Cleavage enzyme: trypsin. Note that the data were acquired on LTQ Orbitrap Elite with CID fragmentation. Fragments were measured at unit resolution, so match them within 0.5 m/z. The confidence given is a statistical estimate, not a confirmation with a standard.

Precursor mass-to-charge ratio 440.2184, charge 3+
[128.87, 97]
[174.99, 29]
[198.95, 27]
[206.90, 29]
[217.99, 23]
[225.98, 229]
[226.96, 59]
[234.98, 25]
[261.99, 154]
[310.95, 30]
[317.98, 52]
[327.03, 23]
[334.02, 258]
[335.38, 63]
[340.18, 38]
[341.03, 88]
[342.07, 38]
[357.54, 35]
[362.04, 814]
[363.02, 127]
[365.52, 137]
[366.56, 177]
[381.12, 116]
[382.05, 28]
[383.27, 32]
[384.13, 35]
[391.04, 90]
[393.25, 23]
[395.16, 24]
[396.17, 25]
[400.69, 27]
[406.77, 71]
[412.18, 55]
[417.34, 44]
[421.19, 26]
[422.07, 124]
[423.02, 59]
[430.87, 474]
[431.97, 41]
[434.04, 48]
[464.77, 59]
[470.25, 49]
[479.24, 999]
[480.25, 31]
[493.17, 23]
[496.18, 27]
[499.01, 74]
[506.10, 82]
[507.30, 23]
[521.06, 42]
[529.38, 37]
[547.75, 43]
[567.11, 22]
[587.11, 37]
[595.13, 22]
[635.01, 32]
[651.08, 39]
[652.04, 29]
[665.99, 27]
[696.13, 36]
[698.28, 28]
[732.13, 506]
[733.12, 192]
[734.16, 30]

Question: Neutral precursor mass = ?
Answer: Result 1317.633 Da; calc: (m/z − 1.00728) × 3.

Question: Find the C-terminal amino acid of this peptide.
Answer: It is arginine (R).

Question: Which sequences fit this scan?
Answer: (-17.03)-QLHPKPEDESR [almost certain]

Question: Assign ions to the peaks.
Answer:
174.99 → y1
261.99 → y2
317.98 → y5 2+
362.04 → b3
363.02 → b3 isotope
365.52 → y9 3+
366.56 → y6 2+
391.04 → y3
422.07 → y7-NH3 2+ or y7-H2O 2+
430.87 → y7 2+
479.24 → y8 2+
506.10 → y4
507.30 → y4 isotope
587.11 → b5
732.13 → y6
733.12 → y6 isotope

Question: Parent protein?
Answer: Putative membrane protein IgaA homolog (yrfF, P58720), residues 457 to 467.

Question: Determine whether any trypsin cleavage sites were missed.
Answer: Zero.